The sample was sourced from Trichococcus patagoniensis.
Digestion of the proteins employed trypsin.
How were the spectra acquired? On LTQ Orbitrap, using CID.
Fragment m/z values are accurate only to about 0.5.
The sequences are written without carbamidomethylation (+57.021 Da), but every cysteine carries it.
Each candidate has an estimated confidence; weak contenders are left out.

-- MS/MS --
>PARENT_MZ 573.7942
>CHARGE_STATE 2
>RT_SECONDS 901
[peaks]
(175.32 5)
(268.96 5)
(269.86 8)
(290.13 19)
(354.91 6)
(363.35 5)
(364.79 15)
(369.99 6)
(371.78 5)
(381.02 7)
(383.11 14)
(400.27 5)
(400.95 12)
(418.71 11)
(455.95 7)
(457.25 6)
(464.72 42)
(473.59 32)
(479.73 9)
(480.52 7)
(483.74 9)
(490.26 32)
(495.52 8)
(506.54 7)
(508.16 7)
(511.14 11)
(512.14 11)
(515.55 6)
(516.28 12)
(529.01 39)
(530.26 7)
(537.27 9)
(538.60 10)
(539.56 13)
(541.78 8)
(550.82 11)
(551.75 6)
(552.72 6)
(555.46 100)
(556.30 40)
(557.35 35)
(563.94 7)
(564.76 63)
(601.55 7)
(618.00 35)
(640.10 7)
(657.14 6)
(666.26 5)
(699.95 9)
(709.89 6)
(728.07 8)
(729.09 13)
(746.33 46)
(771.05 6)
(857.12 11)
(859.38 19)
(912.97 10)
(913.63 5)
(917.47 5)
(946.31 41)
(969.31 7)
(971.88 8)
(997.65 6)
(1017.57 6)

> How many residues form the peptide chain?
It has 10 residues.

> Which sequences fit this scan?
#1 LSSIQQAEDR	99%

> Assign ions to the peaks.
- y2 +DR, 290.13
- y3 +E, 418.71
- y4 +A, 490.26
- y5 +Q, 618.00
- y6 +Q, 746.33
- y7 +I, 859.38
- y8 +S, 946.31
- y8^2, 473.59
- b4, 400.95
- b5 +Q, 529.01
- b6 +Q, 657.14
- b8 +AE, 857.12
- y6-NH3, 729.09
- b3-H2O, 269.86
- b4-H2O, 383.11
- b5-H2O, 511.14
- b5-NH3, 512.14
- b6-NH3, 640.10
- b7 or y6-H2O, 728.07
- prec-H2O^2, 564.76

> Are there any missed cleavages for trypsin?
There are none.

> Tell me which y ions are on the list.
y2, y3, y4, y5, y6, y7 and y8.